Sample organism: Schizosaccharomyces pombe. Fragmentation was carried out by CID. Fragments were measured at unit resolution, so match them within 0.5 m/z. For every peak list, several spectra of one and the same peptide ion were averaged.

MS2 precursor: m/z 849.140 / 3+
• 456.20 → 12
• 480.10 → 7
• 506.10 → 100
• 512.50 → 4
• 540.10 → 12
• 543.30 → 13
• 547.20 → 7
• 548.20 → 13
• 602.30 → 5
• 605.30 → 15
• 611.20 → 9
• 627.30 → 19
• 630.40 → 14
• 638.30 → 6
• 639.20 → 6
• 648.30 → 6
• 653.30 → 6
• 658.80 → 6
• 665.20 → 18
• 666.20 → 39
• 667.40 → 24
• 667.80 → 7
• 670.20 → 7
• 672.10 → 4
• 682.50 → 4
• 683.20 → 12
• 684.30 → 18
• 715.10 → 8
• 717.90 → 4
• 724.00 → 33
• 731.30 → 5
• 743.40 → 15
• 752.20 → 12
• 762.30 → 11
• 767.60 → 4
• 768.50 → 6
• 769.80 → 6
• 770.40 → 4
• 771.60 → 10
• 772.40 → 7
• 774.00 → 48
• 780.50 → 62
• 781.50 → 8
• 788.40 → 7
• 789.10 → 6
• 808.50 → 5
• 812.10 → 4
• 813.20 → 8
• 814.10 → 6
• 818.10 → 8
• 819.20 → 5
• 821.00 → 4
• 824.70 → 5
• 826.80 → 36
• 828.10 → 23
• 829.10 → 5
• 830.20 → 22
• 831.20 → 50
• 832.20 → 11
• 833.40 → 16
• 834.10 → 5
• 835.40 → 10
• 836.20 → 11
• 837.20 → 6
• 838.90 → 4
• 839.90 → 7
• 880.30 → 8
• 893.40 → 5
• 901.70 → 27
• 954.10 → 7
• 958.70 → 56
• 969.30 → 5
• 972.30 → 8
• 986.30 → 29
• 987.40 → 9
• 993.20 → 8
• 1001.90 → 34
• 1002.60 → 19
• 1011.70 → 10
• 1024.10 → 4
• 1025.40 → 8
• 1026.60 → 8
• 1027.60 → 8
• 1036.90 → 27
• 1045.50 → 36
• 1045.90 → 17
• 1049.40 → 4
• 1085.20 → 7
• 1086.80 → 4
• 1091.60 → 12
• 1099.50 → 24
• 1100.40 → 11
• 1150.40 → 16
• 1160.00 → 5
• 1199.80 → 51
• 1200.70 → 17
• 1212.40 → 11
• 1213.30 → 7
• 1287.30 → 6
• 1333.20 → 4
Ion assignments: 780.50 (b13²⁺) | 958.70 (b16²⁺) | 774.00 (y20³⁺) | 1045.50 (b18²⁺) | 1001.90 (b17²⁺) | 724.00 (b12²⁺) | 1099.50 (y10) | 833.40 (y15²⁺) | 743.40 (y7) | 630.40 (y6) | 543.30 (y5) | 456.20 (y4) | 1091.60 (y19²⁺) | 752.20 (b6) | 1100.40 (y10 iso1) | 1011.70 (y18²⁺) | 771.60 (b13-H2O²⁺) | 611.20 (b10²⁺ or a5) | 715.10 (b12-H2O²⁺) | 954.10 (y17²⁺)
Ranked matches:
* IIHC[Carbamidomethyl]DLKPENILLQDLSSPIVK (prob. 99%)
Formula: C114H193N29O34S
Explained intensity: 31%
Cleavages seen: 12 of 21
Residues the ladder does not order: P8-L12, Q14-D15, P19-K22